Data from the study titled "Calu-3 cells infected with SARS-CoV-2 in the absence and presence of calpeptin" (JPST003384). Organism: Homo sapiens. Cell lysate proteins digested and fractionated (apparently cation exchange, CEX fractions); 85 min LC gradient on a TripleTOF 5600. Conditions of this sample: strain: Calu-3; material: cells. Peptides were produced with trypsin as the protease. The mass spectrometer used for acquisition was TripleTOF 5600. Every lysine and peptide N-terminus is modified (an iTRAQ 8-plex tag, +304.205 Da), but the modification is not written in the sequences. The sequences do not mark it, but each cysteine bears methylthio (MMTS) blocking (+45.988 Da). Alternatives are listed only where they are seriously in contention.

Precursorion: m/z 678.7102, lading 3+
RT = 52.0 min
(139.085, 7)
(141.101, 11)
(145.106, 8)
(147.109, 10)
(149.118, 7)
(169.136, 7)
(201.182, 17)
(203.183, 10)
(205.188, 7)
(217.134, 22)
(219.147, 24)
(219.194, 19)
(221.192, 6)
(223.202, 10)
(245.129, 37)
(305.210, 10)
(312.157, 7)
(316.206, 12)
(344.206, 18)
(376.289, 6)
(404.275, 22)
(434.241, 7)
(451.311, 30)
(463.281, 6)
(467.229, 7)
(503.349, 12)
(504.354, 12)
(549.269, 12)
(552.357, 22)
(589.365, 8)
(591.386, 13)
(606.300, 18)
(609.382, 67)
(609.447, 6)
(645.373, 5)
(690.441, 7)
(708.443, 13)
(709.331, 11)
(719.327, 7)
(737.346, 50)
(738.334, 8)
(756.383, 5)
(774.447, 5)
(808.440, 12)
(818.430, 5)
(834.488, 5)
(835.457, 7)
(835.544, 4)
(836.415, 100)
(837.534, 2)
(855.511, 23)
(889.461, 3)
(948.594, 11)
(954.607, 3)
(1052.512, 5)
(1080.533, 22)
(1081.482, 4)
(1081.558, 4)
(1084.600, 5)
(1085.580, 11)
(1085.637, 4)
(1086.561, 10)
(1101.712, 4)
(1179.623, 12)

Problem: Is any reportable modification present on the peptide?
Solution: None.

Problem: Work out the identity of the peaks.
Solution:
| m/z | ion |
|---|---|
| 836.415 | b5 |
| 609.382 | y3 |
| 737.346 | b4 |
| 245.129 | int PF |
| 451.311 | y1 |
| 855.511 | y5 |
| 217.134 | int PF-CO |
| 552.357 | y2 |
| 1080.533 | b7 |
| 606.300 | b3 |
| 591.386 | y3-H2O |
| 708.443 | y4 |
| 549.269 | b2 |
| 1179.623 | b8 |
| 305.210 | tag ion |
| 690.441 | y4-H2O |
| 719.327 | b4-H2O |
| 954.607 | y6 |

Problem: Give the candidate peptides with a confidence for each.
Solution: EDGMVPFVFVGTK
Certainty: secure

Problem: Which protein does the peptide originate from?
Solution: RNA-binding protein FXR1 (FXR1, P51114), residues 329 to 341.